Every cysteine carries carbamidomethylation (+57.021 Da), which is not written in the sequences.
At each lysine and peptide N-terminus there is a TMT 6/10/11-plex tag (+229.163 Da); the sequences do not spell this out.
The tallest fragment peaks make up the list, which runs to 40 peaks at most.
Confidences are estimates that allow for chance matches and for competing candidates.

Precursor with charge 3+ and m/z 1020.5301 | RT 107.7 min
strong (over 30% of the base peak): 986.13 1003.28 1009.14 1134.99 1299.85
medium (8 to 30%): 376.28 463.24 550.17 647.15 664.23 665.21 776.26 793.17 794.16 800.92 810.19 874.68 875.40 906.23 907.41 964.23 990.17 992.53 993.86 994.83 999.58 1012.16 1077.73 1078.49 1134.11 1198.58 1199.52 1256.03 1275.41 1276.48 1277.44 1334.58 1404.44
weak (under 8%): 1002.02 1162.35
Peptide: TELETCQAIQNTFQFLLENSSK
Probability correct: 90%
Lower-ranked matches: none found
Mods: only the fixed ones | Chemical formula: C128[13C]8H217N31[15N]2O44S | Precursor mass error: -0.1 ppm | Bond coverage: 9 of 21 | Taxon: Mus musculus | Precursor neutral mass: 3058.568 Da | Residues whose order the peaks leave open: T1-A8, Q10-T12, F13-L16
Annotated peaks:
| m/z | ion |
|---|---|
| 376.28 | y1 |
| 463.24 | y2 |
| 550.17 | y3 |
| 664.23 | y4 |
| 793.17 | y5 |
| 906.23 | y6 |
| 1162.35 | b8 |
| 1275.41 | b9 |
| 810.19 | b12^2+ |
| 1077.73 | b16^2+ |
| 1134.11 | b17^2+ |
| 1198.58 | b18^2+ |
| 1256.03 | b19^2+ |
| 647.15 | y4-NH3 |
| 776.26 | y5-NH3 |
| 1276.48 | y9-H2O |
| 800.92 | b12-H2O^2+ |
| 1277.44 | y9-H2O iso1 |

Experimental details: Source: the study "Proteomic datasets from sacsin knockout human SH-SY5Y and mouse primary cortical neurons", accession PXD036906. The sample was taken from Mus musculus. The protease here was trypsin. Fragmented using CID. The fragment scans are low resolution (about ±0.5 m/z).